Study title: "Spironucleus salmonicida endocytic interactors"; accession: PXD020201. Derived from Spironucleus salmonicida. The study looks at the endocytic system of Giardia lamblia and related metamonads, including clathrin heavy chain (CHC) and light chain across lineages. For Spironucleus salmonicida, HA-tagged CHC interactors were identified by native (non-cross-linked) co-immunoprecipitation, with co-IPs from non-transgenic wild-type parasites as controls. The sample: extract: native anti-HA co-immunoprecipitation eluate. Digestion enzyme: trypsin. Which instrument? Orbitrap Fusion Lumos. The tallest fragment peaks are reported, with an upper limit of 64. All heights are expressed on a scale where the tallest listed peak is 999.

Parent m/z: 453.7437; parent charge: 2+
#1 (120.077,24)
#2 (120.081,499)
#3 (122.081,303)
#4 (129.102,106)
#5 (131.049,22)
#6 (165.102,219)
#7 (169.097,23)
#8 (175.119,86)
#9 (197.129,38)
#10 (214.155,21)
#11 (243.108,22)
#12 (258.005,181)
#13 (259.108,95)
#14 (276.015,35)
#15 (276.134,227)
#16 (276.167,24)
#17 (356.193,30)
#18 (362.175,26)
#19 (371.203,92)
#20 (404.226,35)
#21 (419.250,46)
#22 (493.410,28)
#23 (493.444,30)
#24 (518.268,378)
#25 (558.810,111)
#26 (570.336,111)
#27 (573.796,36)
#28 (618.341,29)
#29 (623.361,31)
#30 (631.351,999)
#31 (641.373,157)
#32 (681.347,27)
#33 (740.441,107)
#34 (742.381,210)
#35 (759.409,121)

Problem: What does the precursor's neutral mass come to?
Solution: Using (m/z − 1.00728) × 2, the mass is 905.473 Da.

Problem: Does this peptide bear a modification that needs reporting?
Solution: No modifications to list.

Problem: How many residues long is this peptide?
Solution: The peptide has 7 residues.

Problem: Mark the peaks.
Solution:
| m/z | ion |
|---|---|
| 631.35 | y5 |
| 120.08 | immonium F |
| 518.27 | y4 |
| 276.13 | b2 |
| 742.38 | y6-17 |
| 759.41 | y6 |
| 259.11 | b2-17 |
| 371.20 | b3-18 |
| 175.12 | y1 |
| 404.23 | y3 |
| 356.19 | int. QIN |
| 276.17 | y2 |
| 243.11 | int. NQ |

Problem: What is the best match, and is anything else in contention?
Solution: FQINQTR
Estimated probability: 0.99

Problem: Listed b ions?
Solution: b2.

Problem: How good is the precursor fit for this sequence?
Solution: Theory gives m/z 453.7432; the error is then +1.0 ppm.